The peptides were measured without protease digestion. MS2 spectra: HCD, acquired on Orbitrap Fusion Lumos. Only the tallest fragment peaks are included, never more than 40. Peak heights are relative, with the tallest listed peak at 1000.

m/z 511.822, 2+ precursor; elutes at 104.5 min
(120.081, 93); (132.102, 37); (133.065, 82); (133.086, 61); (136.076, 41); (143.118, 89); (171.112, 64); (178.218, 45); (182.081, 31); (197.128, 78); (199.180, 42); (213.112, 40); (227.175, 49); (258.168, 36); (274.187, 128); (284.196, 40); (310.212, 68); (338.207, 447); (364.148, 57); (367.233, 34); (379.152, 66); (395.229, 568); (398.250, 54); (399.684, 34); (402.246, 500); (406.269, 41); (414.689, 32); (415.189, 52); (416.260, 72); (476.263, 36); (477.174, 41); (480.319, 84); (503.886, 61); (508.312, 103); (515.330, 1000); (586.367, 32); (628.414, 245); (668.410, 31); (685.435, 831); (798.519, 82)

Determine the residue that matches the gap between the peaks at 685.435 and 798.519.
Observed 113.084, residue mass 113.084, matched to leucine or isoleucine (L/I).

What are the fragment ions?
m/z 274.187: y2 +RV
m/z 402.246: y3 +Q
m/z 515.330: y4 +I
m/z 258.168: y4^2
m/z 628.414: y5 +L
m/z 685.435: y6 +G
m/z 798.519: y7 +L
m/z 338.207: b3 +[Gln->pyro-Glu]-QLL
m/z 395.229: b4 +G
m/z 508.312: b5 +L
m/z 668.410: y6-17
m/z 197.128: a2
m/z 310.212: a3
m/z 367.233: a4
m/z 480.319: a5
m/z 143.118: internal LG-28
m/z 171.112: internal LG
m/z 199.180: internal LL-28
m/z 227.175: internal LL
m/z 284.196: internal LLG
m/z 398.250: internal IQR

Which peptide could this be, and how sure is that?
{"[Gln->pyro-Glu]-QLLGLIQRV": 0.99}

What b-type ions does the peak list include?
b3, b4 and b5.

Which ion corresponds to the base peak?
m/z 515.330 is y4: the last 4 residues (IQRV), charge 1+.